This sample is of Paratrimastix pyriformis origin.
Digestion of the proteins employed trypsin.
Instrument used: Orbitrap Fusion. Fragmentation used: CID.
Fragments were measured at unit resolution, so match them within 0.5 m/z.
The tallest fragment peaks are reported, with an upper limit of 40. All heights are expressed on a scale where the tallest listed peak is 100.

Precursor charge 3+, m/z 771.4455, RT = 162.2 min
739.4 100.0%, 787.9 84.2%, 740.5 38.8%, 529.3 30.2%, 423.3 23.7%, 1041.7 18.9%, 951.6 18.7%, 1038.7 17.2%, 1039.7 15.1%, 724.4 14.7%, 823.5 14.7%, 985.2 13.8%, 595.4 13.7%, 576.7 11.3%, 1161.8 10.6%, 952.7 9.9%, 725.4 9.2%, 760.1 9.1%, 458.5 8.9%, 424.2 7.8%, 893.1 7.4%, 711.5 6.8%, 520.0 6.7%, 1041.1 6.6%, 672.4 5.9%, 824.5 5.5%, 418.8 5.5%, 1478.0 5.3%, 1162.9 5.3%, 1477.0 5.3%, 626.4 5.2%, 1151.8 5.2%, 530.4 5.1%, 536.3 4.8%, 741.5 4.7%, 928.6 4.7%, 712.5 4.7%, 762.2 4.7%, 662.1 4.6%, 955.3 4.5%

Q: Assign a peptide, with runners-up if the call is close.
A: [TMT6plex]-EGIPLPPIDLSGAVEHLIGR
Assignment confidence: 0.99

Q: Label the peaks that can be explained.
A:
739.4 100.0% b5, 787.9 84.2% y15^2+, 740.5 38.8% b5 isotope, 529.3 30.2% b3, 423.3 23.7% y12^3+, 1041.7 18.9% ?, 951.6 18.7% y9, 1038.7 17.2% y10, 1039.7 15.1% ?, 724.4 14.7% y6, 823.5 14.7% y7, 985.2 13.8% ?, 595.4 13.7% y5, 576.7 11.3% y11^2+, 1161.8 10.6% b9, 952.7 9.9% y9 isotope, 725.4 9.2% ?, 760.1 9.1% ?, 458.5 8.9% y4, 424.2 7.8% ?, 893.1 7.4% ?, 711.5 6.8% a5, 520.0 6.7% y10^2+, 1041.1 6.6% b18^2+, 672.4 5.9% b11-18^2+, 824.5 5.5% y7 isotope, 418.8 5.5% b6^2+, 1478.0 5.3% y14 isotope, 1162.9 5.3% b9 isotope, 1477.0 5.3% y14, 626.4 5.2% b4, 1151.8 5.2% y11, 530.4 5.1% b3 isotope, 536.3 4.8% ?, 741.5 4.7% ?, 928.6 4.7% ?, 712.5 4.7% ?, 762.2 4.7% ?, 662.1 4.6% ?, 955.3 4.5% ?

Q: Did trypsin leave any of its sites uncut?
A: None.